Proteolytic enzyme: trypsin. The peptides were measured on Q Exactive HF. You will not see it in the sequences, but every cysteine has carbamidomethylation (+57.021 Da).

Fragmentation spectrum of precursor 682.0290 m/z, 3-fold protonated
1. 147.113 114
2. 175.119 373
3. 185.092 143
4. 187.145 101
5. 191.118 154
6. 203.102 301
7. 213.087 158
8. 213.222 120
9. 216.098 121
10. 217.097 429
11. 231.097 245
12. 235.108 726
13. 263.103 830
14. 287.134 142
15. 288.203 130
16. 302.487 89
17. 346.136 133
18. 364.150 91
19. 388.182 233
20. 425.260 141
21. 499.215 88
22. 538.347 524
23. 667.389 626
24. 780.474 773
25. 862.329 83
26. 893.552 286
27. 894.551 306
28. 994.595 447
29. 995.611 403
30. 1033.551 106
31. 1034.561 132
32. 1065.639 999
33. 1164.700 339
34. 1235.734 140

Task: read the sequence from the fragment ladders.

The precursor, m/z 682.0290 with charge state 3+, has neutral mass 2043.065 Da.

Take water plus a proton (19.018) as the start and read the y series from the C-terminus:
y1 175.119: +156.101 = R
y2 288.203: +113.084 = L/I
y3 425.260: +137.057 = H
y4 538.347: +113.087 = L/I
y5 667.389: +129.042 = E
y6 780.474: +113.085 = L/I
y7 893.552: +113.078 = L/I
y8 994.595: +101.043 = T
y9 1065.639: +71.044 = A
y10 1164.700: +99.061 = V
y11 1235.734: +71.034 = A
Between the last y ion and the whole peptide (MH+): 808.34 = a gap (residues unknown)

b ladder as read from the N-terminus, with a proton (1.007) as the base:
b2 263.103: +262.096 = a gap that may be D + F, or M + M (this step gives no order)
b3 364.150: +101.047 = T

Given the precursor mass, the b ion at 364.150 and the y ion at 1235.734 break bonds that are 445.20 apart: a gap (residues unknown)

Putting the steps together: (262.096 Da)T(445.20 Da)AVATLLELHLR. This is not a full sequence. Read L as L or I.

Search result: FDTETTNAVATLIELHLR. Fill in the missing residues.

FD weighs 262.095, for the gap of 262.096.
ETTN weighs 445.181, for the gap of 445.20.
The peptide's calculated mass is 2043.064 Da.

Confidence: confident, 99%
Fragment ions: 175.119 (y1), 185.092 (int. TT-H2O), 203.102 (int. TT), 213.087 (int. TE-H2O), 216.098 (int. TN), 231.097 (int. TE), 235.108 (a2), 263.103 (b2), 287.134 (int. TNA), 288.203 (y2), 346.136 (b3-H2O), 364.150 (b3), 388.182 (int. TTNA), 425.260 (y3), 538.347 (y4), 667.389 (y5), 780.474 (y6), 893.552 (y7), 894.551 (y7 M+1), 994.595 (y8), 1065.639 (y9), 1164.700 (y10), 1235.734 (y11)